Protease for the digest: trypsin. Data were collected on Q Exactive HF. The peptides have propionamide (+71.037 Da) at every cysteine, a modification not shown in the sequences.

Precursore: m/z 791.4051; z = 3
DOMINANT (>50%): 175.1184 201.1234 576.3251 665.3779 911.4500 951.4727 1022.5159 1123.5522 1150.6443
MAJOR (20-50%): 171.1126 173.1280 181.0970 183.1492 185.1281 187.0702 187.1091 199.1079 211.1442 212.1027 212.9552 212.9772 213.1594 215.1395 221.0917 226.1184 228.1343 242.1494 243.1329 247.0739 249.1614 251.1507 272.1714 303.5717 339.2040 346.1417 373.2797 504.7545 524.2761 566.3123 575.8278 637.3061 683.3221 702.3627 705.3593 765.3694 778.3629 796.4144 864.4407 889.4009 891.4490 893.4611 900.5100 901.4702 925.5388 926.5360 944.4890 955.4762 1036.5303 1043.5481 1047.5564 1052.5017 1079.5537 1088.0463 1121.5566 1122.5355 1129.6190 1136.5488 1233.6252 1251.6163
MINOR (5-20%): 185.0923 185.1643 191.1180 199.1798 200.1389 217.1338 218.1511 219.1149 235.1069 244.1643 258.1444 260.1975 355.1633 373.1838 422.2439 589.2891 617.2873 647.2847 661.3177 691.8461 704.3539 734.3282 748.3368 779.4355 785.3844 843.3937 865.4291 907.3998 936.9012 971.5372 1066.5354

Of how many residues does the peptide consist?
20 residues in total.

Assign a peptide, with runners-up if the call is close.
HLMALVMDPLQTASVQWFER [99%]

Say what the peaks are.
175.1184 (y1+) | 226.1184 (y3++) | 637.3061 (y4+) | 765.3694 (y5+) | 864.4407 (y6+) | 951.4727 (y7+) | 1022.5159 (y8+) | 1123.5522 (y9+) | 1251.6163 (y10+) | 251.1507 (b2+) | 566.3123 (b5+) | 665.3779 (b6+) | 796.4144 (b7+) | 911.4500 (b8+) | 504.7545 (b9++) | 748.3368 (y5-NH3+) | 702.3627 (b13-H2O++) | 258.1444 (internal ASV) | 339.2040 (internal PLQ) | 346.1417 (internal VMD)

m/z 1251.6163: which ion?
The m/z 1251.6163 peak is y10+, meaning the last 10 residues (QTASVQWFER), charge 1+.

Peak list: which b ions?
b2, b5, b6, b7, b8 and b9.

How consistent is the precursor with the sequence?
Theoretical m/z = 791.4012, thus error = +5.0 ppm.